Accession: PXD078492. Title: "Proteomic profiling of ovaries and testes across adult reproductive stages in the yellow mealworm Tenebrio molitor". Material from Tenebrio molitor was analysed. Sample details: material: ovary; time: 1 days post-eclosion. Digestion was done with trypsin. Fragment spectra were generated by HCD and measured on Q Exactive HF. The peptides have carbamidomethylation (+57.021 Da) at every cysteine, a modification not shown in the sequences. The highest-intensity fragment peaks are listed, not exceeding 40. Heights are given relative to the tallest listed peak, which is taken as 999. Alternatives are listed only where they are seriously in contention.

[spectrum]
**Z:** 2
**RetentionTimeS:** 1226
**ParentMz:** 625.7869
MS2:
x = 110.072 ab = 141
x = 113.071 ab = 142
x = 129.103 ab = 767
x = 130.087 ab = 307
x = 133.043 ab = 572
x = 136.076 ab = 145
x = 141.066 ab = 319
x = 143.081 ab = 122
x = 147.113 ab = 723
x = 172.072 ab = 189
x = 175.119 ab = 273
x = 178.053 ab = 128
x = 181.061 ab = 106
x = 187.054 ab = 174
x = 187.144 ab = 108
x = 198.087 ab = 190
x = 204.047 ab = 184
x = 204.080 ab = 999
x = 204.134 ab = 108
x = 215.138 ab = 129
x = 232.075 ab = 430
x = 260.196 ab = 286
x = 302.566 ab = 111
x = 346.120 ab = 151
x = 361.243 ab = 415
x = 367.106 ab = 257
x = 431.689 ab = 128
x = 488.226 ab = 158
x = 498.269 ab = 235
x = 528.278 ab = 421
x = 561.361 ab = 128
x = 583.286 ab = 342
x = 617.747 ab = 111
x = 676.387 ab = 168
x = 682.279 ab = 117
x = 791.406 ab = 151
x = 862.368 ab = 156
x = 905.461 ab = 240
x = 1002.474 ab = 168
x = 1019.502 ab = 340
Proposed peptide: CANNDDTVTIK
ID confidence: 99%
Mods: only the fixed ones
Molecular formula: C49H83N15O21S
Monoisotopic mass: 1249.5609 Da
Bond coverage: 8 of 10
Precursor neutral mass: 1249.559 Da
Order not shown by the fragments: C1-A2, T7-V8
Identified fragments: 129.103 y(1)-H2O+, 130.087 y(1)-NH3+, 133.043 a(1)+, 147.113 y(1)+, 187.144 internal TI-CO, 204.080 a(2)+, 215.138 internal TI, 232.075 b(2)+, 260.196 y(2)+, 346.120 b(3)+, 361.243 y(3)+, 561.361 y(5)+, 676.387 y(6)+, 791.406 y(7)+, 905.461 y(8)+, 1002.474 y(9)-NH3+, 1019.502 y(9)+